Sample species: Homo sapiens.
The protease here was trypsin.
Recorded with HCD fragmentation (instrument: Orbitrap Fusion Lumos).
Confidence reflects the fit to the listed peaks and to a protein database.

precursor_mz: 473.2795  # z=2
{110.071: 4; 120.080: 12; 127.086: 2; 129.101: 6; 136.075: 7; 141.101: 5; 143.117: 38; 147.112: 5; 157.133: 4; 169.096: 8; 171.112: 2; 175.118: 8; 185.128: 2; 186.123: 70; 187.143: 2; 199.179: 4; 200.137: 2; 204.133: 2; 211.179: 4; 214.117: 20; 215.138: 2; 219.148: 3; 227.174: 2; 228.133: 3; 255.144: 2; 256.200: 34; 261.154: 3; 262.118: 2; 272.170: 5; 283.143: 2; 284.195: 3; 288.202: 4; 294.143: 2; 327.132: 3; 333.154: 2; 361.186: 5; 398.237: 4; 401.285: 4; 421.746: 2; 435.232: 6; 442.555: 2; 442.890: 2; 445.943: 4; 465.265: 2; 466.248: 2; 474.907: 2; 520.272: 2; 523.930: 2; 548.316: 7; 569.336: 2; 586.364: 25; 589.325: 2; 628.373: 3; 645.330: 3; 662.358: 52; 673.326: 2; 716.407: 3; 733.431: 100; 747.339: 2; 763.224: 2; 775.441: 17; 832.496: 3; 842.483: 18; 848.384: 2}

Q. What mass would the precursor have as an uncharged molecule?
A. Take the m/z, subtract 1.00728, multiply what remains by 2, and you get 944.544 Da.

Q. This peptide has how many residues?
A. It contains 7 residues.

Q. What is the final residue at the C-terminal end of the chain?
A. Arginine, symbol R.

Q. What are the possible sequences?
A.
1. [Carbamidomethyl]-LLNLYPR (confidence 0.90)

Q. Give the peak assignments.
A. 136.075: Imm-Y, 143.117: a1, 171.112: b1, 175.118: y1, 255.144: y2-NH3, 256.200: a2, 272.170: y2, 284.195: b2, 398.237: b3, 435.232: y3, 548.316: y4, 645.330: y5-NH3, 662.358: y5, 775.441: y6